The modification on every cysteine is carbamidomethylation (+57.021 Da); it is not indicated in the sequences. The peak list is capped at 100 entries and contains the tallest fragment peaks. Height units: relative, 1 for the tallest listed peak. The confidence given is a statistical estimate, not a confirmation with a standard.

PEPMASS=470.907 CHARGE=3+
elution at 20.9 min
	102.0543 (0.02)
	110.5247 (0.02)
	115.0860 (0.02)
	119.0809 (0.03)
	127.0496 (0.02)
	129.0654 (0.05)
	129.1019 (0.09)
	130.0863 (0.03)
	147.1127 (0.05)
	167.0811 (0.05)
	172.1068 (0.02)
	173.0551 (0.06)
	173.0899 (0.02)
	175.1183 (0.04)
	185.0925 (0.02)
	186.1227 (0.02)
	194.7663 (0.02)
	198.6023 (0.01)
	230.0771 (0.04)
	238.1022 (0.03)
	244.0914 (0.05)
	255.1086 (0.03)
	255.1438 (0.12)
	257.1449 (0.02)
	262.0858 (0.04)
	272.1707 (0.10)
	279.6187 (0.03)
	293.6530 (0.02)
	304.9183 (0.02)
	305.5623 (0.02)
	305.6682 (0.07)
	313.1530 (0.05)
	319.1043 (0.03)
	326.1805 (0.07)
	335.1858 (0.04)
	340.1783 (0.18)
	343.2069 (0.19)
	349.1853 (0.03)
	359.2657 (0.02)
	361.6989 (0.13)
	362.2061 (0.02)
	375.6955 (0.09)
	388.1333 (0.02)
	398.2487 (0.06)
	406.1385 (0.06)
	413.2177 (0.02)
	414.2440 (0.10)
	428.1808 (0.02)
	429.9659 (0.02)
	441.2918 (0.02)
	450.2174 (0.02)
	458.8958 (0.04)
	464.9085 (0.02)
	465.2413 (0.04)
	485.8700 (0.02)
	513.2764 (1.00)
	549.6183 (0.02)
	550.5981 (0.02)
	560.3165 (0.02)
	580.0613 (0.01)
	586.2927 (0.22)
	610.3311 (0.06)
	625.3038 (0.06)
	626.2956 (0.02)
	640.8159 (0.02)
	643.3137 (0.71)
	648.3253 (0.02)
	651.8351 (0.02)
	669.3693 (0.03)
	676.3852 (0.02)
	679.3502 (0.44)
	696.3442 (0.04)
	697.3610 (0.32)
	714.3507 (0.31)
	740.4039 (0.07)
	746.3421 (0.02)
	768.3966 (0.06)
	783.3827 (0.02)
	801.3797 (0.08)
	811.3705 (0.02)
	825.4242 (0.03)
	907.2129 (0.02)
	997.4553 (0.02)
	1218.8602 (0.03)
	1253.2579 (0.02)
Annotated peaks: 175.1183 [y1], 272.1707 [y2], 343.2069 [y3], 172.1068 [y3++], 414.2440 [y4], 586.2927 [y6], 293.6530 [y6++], 643.3137 [y7], 714.3507 [y8], 801.3797 [y9], 398.2487 [b4], 513.2764 [b5], 257.1449 [b5++], 610.3311 [b6], 305.6682 [b6++], 697.3610 [b7], 349.1853 [b7++], 768.3966 [b8], 825.4242 [b9], 413.2177 [b9++], 997.4553 [b11], 255.1438 [y2-NH3], 326.1805 [y3-NH3], 625.3038 [y7-H2O], 626.2956 [y7-NH3], 313.1530 [y7-H2O++], 696.3442 [y8-H2O], 783.3827 [y9-H2O], 679.3502 [b7-H2O], 340.1783 [b7-H2O++], 375.6955 [b8-H2O++], 669.3693 [a7], 740.4039 [a8], 464.9085 [p-H2O+++], 129.0654 [int. AG], 167.0811 [int. PS-H2O], 173.0551 [int. GD], 185.0925 [int. PS], 230.0771 [int. GDG], 244.0914 [int. AGD], 465.2413 [p-H2O+++ M+1]
Proposed peptides:
1) RLAGDPSAGDGAAPR | almost certain
Mods: none
Molecular formula: C57H95N21O21
Monoisotopic mass: 1409.7011 Da
Intensity explained: 80%
Protein match: Chronophin (PDXP, Q96GD0)
Protein positions: 128-142
Organism: Homo sapiens
Measured neutral mass: 1409.699 Da

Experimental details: Sample: Homo sapiens. Fragmentation technique: HCD.